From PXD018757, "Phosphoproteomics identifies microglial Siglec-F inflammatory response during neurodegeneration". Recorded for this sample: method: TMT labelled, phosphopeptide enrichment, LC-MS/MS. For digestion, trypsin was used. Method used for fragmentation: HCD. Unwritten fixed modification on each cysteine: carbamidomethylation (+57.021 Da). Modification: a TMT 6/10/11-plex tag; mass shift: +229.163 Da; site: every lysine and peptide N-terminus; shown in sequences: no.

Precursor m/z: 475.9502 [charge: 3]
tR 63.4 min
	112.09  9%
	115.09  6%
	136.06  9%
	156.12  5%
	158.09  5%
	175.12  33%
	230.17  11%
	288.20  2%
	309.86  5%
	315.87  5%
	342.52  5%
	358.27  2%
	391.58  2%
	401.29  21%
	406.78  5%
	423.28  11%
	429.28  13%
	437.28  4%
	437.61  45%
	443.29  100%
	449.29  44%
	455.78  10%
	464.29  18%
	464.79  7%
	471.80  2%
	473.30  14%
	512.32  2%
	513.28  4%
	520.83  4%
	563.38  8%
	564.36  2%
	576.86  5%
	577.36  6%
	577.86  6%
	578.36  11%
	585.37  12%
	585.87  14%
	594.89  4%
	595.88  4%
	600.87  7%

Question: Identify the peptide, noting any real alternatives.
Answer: RKS(ph)DLLR
Certainty: 0.99

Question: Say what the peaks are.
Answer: {"112.09": "immonium R-NH3", "158.09": "y(1)-NH3", "175.12": "y(1)", "230.17": "intact tag", "288.20": "y(2)", "358.27": "a(1)", "401.29": "y(3)", "406.78": "b(3)-H3PO4++", "443.29": "precursor-H3PO4+++", "464.29": "b(4)-H3PO4++", "471.80": "y(6)-H3PO4++", "513.28": "b(4)++", "520.83": "b(5)-H3PO4++"}

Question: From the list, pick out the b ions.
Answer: b4.

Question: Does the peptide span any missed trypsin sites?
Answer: Yes: after R1 and K2 (2 in all).